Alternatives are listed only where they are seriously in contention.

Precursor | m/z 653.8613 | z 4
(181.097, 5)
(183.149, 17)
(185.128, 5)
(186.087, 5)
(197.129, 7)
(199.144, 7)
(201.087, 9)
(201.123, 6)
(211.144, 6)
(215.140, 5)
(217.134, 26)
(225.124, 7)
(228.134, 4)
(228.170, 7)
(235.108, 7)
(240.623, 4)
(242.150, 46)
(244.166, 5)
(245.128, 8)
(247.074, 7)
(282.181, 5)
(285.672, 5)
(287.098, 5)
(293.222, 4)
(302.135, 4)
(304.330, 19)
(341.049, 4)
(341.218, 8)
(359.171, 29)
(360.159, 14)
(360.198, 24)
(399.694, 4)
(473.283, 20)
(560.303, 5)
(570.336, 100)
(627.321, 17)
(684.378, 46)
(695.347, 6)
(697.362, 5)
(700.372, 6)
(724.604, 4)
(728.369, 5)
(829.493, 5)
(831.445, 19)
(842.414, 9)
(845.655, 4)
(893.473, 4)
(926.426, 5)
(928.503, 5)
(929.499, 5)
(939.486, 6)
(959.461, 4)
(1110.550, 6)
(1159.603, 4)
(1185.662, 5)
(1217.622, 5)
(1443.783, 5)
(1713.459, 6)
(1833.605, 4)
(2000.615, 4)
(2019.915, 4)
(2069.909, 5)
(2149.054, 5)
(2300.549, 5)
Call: LQVKPEEHPVLLTEAPFNPIANR - 90%
Modified residues: none | Precursor error: +1.5 ppm | Explained intensity: 64% | Cleavages seen: 8 of 22 | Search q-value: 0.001 | Order not shown by the fragments: L1-Q2, K4-A15, A21-R23
Fragment assignments: y3 = 360.198 | y4 = 473.283 | y5 = 570.336 | y5 2+ = 285.672 | y6 = 684.378 | y7 = 831.445 | y8 = 928.503 | b2 = 242.150 | b3 = 341.218 | b2-NH3 = 225.124 | PI-CO internal = 183.149 | IA internal = 185.128 | AN internal = 186.087 | PV internal = 197.129 | EA internal = 201.087 | PI internal = 211.144 | LT internal = 215.140 | PF-CO internal = 217.134 | QV internal = 228.134 | VK internal = 228.170 | PF internal = 245.128 | PIA internal = 282.181 | TEA internal = 302.135 | PFN internal = 359.171 | y8 M+1 = 929.499

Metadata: Enzymatic digestion was performed using trypsin. MS used: Q Exactive.